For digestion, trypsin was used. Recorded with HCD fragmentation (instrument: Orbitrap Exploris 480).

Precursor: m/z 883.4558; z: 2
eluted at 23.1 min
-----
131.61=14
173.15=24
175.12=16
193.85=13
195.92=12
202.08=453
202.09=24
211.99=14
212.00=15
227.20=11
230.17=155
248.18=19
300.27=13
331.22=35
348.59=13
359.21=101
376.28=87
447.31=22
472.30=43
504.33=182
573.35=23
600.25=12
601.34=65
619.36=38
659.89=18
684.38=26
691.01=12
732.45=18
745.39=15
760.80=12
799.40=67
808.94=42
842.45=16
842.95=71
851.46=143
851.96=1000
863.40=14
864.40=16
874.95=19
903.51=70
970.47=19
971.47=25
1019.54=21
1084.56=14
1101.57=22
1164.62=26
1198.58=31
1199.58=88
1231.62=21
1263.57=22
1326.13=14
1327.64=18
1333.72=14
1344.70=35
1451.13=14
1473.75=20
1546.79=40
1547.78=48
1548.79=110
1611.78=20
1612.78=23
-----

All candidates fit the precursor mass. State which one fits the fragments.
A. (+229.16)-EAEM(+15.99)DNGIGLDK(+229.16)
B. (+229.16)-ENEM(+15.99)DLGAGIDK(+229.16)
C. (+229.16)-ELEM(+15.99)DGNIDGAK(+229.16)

C
In terms of matched b and y ions, the counts are 2 for A, 4 for B and 10 for C.

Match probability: 99%
Fragment matches: 230.17: whole tag; 331.22: a1; 359.21: b1; 376.28: y1; 447.31: y2; 472.30: b2; 504.33: y3; 573.35: a3; 601.34: b3; 619.36: y4; 684.38: b4-CH4SO; 732.45: y5; 799.40: b5-CH4SO; 851.46: parent-CH4SO++; 863.40: b5; 874.95: parent-NH3++; 903.51: y7; 970.47: b7-CH4SO; 1101.57: y9-CH4SO; 1198.58: b9-CH4SO